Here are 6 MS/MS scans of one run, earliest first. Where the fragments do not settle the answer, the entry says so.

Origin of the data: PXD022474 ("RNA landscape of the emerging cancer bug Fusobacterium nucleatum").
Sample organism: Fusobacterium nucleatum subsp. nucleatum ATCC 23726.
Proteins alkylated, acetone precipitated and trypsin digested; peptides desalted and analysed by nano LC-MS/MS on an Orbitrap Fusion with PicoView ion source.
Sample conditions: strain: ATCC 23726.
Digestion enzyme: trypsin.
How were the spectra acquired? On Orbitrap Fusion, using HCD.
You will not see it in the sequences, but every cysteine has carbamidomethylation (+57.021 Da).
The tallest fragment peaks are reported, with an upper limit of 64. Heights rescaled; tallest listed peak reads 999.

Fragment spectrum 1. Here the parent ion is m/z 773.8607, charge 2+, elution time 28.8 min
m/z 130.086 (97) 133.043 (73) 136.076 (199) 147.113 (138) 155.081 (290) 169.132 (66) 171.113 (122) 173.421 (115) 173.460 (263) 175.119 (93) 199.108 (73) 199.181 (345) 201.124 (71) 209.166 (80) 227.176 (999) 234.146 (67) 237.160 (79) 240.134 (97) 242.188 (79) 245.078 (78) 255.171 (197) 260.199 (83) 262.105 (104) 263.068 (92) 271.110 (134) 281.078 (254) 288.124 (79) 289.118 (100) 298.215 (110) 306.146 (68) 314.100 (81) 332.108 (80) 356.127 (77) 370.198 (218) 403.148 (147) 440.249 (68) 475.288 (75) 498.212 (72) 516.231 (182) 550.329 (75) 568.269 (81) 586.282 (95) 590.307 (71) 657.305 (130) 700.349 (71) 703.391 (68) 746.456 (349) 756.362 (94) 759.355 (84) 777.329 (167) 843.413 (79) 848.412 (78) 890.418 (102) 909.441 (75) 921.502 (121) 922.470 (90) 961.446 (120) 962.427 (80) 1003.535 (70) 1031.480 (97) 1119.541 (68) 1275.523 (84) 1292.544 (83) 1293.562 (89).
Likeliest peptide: [+42.0106]-VIDSEALKEEENE
Match probability: 0.90
Not ruled out: nothing close
Elemental formula: C64H103N15O29
Mass error: +1.4 ppm
Bond coverage: 6 of 12
Protein match: Transcription termination/antitermination protein NusA (nusA, D5RDJ3)
Ion assignments:
* 227.176 = a2
* 237.160 = b2-H2O
* 245.078 = y2-NH3
* 255.171 = b2
* 262.105 = y2
* 314.100 = internal DSE-H2O
* 332.108 = internal DSE
* 370.198 = b3
* 403.148 = internal DSEA
* 516.231 = internal KEEE
* 568.269 = b5-H2O
* 586.282 = b5
* 657.305 = b6
* 777.329 = y6
* 890.418 = y7
* 961.446 = y8
* 1275.523 = y11-NH3
* 1292.544 = y11

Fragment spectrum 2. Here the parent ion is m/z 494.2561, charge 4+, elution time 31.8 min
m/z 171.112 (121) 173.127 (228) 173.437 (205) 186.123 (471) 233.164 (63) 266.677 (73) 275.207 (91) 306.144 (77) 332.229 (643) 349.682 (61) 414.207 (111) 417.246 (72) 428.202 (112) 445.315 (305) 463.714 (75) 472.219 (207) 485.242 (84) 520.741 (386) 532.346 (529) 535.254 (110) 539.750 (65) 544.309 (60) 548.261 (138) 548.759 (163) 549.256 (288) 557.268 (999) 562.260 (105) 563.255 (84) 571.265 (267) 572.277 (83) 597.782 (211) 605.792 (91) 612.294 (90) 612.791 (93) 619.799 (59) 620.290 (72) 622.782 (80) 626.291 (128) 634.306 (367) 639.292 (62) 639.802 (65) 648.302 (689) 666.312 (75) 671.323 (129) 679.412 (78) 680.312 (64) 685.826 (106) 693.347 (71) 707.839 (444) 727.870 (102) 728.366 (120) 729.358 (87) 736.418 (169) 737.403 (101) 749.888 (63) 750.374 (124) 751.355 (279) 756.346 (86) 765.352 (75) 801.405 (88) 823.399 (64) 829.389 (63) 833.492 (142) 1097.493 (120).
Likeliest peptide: GISAFIVEANTPGFSIGKK and a calcium ion in place of two protons (+37.947 Da), position not fixed by the fragments
Match probability: 0.90
Not ruled out: nothing close
Protein match: Acyl-CoA dehydrogenase, C-terminal domain protein (bcd2, D5RDU9)
Ion assignments:
* 171.112 = b2
* 266.677 = y5²⁺
* 275.207 = y2
* 306.144 = internal SAF
* 332.229 = y3
* 417.246 = y8²⁺
* 445.315 = y4
* 532.346 = y5
* 679.412 = y6
* 693.347 = y13²⁺
* 749.888 = y14²⁺
* 833.492 = y8

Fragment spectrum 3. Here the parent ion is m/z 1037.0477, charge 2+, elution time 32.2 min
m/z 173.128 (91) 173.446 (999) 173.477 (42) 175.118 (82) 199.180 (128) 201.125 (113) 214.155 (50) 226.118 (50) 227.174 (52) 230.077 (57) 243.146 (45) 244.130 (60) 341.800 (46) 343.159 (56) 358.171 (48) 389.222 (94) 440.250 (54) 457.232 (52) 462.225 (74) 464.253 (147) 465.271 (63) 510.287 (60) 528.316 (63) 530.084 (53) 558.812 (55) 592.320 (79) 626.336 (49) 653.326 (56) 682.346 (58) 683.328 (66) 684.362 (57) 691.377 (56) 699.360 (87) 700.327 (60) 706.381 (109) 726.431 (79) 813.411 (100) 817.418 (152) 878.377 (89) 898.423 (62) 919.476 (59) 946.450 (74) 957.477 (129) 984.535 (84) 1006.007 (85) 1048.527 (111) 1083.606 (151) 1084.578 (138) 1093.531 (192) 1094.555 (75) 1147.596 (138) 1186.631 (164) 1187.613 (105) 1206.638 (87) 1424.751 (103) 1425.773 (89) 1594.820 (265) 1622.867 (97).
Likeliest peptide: LIN[+0.9840]DKNNIVEEVVQGM[+15.9949]IK
Match probability: 0.80
Not ruled out: LINDKN[+0.9840]NIVEEVVQGM[+15.9949]IK, probability 0.10
The site of the modification is ambiguous.
Protein match: phosphoenolpyruvate--glycerone phosphotransferase (dhaK, D5RCT7)
Ion assignments (top candidate):
* 199.180 = a2
* 227.174 = b2
* 389.222 = y3-H2O
* 457.232 = b4
* 464.253 = y4
* 592.320 = y5
* 682.346 = b6-NH3
* 691.377 = y6
* 699.360 = b6
* 813.411 = b7
* 919.476 = y8
* 984.535 = y9-CH4SO
* 1048.527 = y9
* 1147.596 = y10

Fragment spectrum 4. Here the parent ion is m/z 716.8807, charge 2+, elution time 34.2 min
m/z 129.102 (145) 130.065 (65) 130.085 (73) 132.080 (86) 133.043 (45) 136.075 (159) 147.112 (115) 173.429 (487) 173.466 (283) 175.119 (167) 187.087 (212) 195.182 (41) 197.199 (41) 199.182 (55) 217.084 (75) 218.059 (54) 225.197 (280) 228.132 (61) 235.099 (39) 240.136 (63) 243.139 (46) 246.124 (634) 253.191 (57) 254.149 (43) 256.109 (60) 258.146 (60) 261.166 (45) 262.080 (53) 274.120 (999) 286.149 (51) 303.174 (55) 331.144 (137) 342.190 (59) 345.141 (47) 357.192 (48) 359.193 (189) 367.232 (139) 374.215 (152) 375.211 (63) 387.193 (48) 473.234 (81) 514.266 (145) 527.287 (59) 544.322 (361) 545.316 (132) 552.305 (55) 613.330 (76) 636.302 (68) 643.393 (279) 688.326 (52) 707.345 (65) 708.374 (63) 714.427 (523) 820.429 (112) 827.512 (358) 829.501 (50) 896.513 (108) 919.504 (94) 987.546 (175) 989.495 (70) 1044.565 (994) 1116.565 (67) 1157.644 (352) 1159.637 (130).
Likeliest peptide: [+26.0157]-LLNM[+15.9949]VLAYNPDK
Match probability: 0.90
Not ruled out: nothing close
Mass error: +2.6 ppm
Bond coverage: 9 of 11
Protein match: ABC transporter, solute-binding protein (HMPREF0397_0121, D5RA86)
Ion assignments:
* 129.102 = y1-H2O
* 130.085 = y1-NH3
* 136.075 = imm(Y)
* 147.112 = y1
* 225.197 = a2
* 253.191 = b2
* 359.193 = y3
* 367.232 = b3
* 473.234 = y4
* 514.266 = b4
* 613.330 = b5
* 636.302 = y5
* 707.345 = y6
* 708.374 = prec-NH3²⁺
* 820.429 = y7
* 919.504 = y8
* 1116.565 = y10-CH4SO

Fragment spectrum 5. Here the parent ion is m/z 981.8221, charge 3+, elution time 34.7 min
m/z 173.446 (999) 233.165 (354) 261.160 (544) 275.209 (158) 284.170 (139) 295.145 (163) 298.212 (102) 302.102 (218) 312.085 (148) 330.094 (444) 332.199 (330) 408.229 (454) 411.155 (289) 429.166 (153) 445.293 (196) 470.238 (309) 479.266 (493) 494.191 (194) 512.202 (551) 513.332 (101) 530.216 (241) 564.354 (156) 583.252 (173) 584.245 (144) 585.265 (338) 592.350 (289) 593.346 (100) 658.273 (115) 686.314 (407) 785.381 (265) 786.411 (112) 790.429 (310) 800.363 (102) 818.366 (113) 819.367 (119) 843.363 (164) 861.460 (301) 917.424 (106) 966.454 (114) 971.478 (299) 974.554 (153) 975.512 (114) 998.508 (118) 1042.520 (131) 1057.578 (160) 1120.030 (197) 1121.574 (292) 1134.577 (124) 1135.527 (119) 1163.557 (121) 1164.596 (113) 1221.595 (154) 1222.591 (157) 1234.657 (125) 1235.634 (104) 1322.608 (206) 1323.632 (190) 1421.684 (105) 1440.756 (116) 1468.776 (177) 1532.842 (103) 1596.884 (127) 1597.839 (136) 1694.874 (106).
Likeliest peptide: IFFIAIPTTSGTGSEVTSYSVVTN[+0.9840]GEHK
Match probability: 0.90
Not ruled out: nothing close
Elemental formula: C132H203N31O45
Mass error: -3.6 ppm
Bond coverage: 13 of 27
Protein match: Alcohol dehydrogenase, iron-dependent (adh, D5REA9)
Ion assignments:
* 233.165 = a2
* 261.160 = b2
* 284.170 = y2
* 298.212 = internal IAI
* 332.199 = internal FIA
* 408.229 = b3
* 470.238 = y4
* 479.266 = internal FFIA
* 564.354 = a5
* 585.265 = y5
* 592.350 = b5
* 686.314 = y6
* 785.381 = y7
* 971.478 = y9
* 1120.030 = y22²⁺
* 1221.595 = y11
* 1222.591 = y11 M+1
* 1322.608 = y12
* 1421.684 = y13

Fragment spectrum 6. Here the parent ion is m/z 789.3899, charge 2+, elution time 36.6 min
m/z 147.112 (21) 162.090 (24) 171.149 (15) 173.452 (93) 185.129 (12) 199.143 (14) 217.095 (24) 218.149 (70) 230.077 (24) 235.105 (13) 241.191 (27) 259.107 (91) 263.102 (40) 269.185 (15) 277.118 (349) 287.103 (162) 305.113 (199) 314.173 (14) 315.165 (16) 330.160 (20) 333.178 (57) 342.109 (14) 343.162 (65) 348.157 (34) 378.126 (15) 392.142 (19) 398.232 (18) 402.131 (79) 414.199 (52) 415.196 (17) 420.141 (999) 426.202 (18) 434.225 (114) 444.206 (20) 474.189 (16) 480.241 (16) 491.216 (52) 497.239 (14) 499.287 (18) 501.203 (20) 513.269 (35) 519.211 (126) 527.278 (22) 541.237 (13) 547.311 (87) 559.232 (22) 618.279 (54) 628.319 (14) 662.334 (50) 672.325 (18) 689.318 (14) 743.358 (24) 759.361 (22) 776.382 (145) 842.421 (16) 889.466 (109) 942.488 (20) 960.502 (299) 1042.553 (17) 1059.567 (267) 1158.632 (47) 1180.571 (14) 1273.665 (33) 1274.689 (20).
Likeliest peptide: [+42.0106]-DFDVVAINDLTDAK
Match probability: 0.85
Not ruled out: nothing close
Elemental formula: C69H108N16O26
Mass error: +2.0 ppm
Bond coverage: 12 of 13
Protein match: Glyceraldehyde-3-phosphate dehydrogenase (gap, D5RAR0)
Ion assignments:
* 147.112 = y1
* 171.149 = internal VV-CO
* 185.129 = internal AI
* 199.143 = internal VV
* 218.149 = y2
* 230.077 = internal ND
* 263.102 = internal FD
* 277.118 = a2
* 287.103 = b2-H2O
* 305.113 = b2
* 314.173 = internal DVV
* 315.165 = y3-H2O
* 333.178 = y3
* 343.162 = internal IND
* 392.142 = a3
* 402.131 = b3-H2O
* 414.199 = internal AIND
* 420.141 = b3
* 434.225 = y4
* 491.216 = a4
* 501.203 = b4-H2O
* 519.211 = b4
* 547.311 = y5
* 618.279 = b5
* 662.334 = y6
* 689.318 = b6
* 759.361 = y7-NH3
* 776.382 = y7
* 889.466 = y8
* 942.488 = y9-H2O
* 960.502 = y9
* 1042.553 = y10-NH3
* 1059.567 = y10
* 1158.632 = y11
* 1273.665 = y12